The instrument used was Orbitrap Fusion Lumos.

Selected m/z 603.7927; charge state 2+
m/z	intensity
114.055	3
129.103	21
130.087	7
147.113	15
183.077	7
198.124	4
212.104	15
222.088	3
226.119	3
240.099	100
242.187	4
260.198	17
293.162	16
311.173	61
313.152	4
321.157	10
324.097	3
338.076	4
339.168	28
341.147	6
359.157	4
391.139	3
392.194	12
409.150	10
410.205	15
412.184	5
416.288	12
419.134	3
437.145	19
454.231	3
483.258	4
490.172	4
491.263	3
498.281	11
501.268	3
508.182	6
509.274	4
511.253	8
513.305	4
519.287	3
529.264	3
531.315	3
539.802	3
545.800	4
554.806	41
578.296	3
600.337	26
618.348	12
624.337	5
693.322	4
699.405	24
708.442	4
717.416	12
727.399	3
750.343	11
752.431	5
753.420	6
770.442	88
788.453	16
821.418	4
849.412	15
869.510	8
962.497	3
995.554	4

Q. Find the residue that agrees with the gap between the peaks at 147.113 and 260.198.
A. Between the peaks lies a gap of 113.085, matching leucine or isoleucine (L/I), for which the residue mass is 113.084.

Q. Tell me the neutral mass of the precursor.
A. 1205.571 Da, calculated as (m/z − 1.00728) × 2.

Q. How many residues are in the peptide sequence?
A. 10 residues in total.

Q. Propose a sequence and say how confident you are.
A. IQS(ph)TPPNELK
Estimated probability: 0.98

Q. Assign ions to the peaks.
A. [(129.103, "y(1)-H2O"), (130.087, "y(1)-NH3"), (147.113, "y(1)"), (242.187, "y(2)-H2O"), (260.198, "y(2)"), (311.173, "b(3)-H3PO4"), (341.147, "int. PNE"), (391.139, "b(3)-H2O"), (409.150, "b(3)"), (410.205, "int. TPPN"), (454.231, "int. PNEL"), (509.274, "b(5)-H3PO4"), (554.806, "prec-H3PO4++"), (600.337, "y(5)"), (849.412, "b(8)-H3PO4"), (962.497, "b(9)-H3PO4"), (995.554, "y(9)-H3PO4")]

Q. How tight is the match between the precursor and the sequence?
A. The calculated m/z is 603.7919, so the error is +1.3 ppm.